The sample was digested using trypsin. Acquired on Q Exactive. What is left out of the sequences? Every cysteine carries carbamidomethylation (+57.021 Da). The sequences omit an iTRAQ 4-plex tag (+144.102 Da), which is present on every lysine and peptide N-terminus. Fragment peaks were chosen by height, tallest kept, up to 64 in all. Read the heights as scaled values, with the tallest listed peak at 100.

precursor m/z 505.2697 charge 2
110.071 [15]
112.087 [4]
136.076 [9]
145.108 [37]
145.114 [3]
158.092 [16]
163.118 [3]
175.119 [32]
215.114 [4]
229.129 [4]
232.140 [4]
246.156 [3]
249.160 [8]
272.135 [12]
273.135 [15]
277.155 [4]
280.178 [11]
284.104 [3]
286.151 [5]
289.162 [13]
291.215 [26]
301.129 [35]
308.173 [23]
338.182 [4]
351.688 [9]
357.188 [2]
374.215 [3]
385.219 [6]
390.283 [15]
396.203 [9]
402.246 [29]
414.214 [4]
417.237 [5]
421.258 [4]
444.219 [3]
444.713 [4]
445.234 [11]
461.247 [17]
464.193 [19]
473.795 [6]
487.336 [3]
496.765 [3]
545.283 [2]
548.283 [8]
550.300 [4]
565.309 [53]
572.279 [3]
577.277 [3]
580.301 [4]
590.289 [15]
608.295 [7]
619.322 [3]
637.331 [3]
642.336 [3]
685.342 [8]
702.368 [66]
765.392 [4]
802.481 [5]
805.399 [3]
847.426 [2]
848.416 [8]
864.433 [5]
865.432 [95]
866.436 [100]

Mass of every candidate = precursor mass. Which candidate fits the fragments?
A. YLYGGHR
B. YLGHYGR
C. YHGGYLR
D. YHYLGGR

YHYLGGR, labeled D. b and y ions matched in the spectrum: 5 for A, 6 for B, 6 for C and 10 for D.

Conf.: 99%
Ions assigned:
110.071  immonium H
112.087  immonium R-17
136.076  immonium Y
145.108  cleaved tag
158.092  y(1)-17
175.119  y(1)
215.114  y(2)-17
232.140  y(2)
249.160  YL-28 internal
272.135  y(3)-17
273.135  HY-28 internal
277.155  YL internal
280.178  a(1)
289.162  y(3)
301.129  HY internal
308.173  b(1)
351.688  y(6)^2
385.219  y(4)-17
402.246  y(4)
414.214  HYL internal
417.237  a(2)
445.234  b(2)
548.283  y(5)-17
565.309  y(5)
580.301  a(3)
590.289  b(3)-18
608.295  b(3)
685.342  y(6)-17
702.368  y(6)